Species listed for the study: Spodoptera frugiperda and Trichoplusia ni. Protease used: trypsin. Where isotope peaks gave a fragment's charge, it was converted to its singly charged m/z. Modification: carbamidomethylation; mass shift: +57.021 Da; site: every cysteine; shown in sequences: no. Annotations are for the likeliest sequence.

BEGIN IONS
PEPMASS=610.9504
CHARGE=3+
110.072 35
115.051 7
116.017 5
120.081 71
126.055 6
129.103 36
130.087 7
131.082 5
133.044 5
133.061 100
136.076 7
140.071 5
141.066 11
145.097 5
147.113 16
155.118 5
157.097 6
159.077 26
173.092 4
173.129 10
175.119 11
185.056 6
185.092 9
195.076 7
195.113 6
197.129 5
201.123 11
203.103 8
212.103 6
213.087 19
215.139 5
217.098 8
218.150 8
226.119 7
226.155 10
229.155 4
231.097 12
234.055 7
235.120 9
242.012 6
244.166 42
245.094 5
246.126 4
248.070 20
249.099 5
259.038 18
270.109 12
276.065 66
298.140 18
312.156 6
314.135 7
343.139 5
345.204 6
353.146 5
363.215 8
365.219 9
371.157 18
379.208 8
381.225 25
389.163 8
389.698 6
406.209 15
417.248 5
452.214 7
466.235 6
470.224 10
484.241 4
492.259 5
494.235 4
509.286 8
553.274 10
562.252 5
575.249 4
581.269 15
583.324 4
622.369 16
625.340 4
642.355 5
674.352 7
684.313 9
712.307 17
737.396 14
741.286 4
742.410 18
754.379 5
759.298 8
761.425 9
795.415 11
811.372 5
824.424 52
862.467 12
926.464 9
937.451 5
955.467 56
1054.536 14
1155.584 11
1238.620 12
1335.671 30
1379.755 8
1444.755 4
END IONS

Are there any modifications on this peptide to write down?
No, nothing to report.

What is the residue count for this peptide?
16 residues in total.

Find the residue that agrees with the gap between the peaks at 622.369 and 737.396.
Observed 115.027, residue mass 115.027, matched to aspartate (D).

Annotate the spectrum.
110.07: immonium H; 129.10: y1-H2O+; 130.09: y1-NH3+; 133.04: immonium C(cam); 147.11: y1+; 226.16: y2-H2O+; 244.17: y2+; 248.07: a2+; 276.07: b2+; 363.22: y3-H2O+; 379.21: int. IQH; 381.23: y3+; 492.26: y4-NH3+; 494.24: int. DIQH; 509.29: y4+; 622.37: y5+; 737.40: y6+; 759.30: b7-H2O+; 824.42: y7+; 937.45: y8-H2O+; 955.47: y8+; 1054.54: y9+; 1155.58: y10+

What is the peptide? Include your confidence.
DCLGTETVMSDIQHPK
P(correct): 99%

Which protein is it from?
phospholipase A2 (LOC118272510, A0A9R0ESY8, Spodoptera frugiperda), residues 572 to 587 (other genes whose proteins hold it: 1).

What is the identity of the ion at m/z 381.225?
The identity of the m/z 381.225 peak is y3+: the last 3 residues (HPK), charge 1+.